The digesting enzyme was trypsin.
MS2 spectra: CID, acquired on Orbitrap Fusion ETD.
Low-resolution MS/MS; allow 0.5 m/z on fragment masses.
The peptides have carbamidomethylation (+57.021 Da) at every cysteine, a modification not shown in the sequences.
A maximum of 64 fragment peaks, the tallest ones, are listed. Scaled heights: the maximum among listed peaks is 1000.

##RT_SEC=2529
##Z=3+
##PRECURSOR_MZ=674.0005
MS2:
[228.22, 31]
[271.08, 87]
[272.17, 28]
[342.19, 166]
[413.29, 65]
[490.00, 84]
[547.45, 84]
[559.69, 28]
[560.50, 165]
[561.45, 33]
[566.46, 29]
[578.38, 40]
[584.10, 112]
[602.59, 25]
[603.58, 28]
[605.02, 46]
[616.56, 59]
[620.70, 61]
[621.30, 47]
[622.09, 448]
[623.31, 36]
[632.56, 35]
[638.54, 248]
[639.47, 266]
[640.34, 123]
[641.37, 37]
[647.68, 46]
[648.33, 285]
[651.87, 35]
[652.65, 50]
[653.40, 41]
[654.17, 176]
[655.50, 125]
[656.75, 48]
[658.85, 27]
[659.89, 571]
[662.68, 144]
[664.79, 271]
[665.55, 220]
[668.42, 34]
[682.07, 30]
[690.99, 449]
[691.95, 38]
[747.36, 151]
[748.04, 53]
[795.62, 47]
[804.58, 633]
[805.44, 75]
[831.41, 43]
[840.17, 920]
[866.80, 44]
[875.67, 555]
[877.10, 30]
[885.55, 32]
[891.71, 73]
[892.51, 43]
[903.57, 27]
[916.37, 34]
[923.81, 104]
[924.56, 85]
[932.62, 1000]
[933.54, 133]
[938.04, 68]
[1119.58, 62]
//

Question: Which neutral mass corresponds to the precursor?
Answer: With 1.00728 as the proton mass, (m/z − 1.00728) × 3 = 2018.980 Da.

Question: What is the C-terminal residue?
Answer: R (arginine).

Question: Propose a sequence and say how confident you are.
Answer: (+43.01)-INAANIATDDERDKFAGR (85%)

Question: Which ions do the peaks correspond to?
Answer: 932.62 y17++ | 840.17 y15++ | 804.58 y14++ | 875.67 y16++ | 690.99 y12++ | 622.09 y17+++ | 664.79 b12++ | 342.19 b3 | 560.50 y15+++ or y5-H2O | 747.36 y13++ | 655.50 y11++ or b12-H2O++ | 584.10 y16+++ | 923.81 b17++ or y17-H2O++ | 271.08 b2 | 490.00 y8++ | 547.45 y9++ | 413.29 b4 | 605.02 y10++ | 578.38 y5

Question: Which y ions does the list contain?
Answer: y5, y8, y9, y10, y12, y13, y14, y15, y16 and y17.

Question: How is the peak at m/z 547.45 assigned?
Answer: m/z 547.45: y9++, the last 9 residues (DERDKFAGR), charge 2+.

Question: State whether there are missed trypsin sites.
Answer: 2, after R12 and K14.

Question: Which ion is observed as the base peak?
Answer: Identity of m/z 932.62: y17++ - the last 17 residues (NAANIATDDERDKFAGR), charge 2+.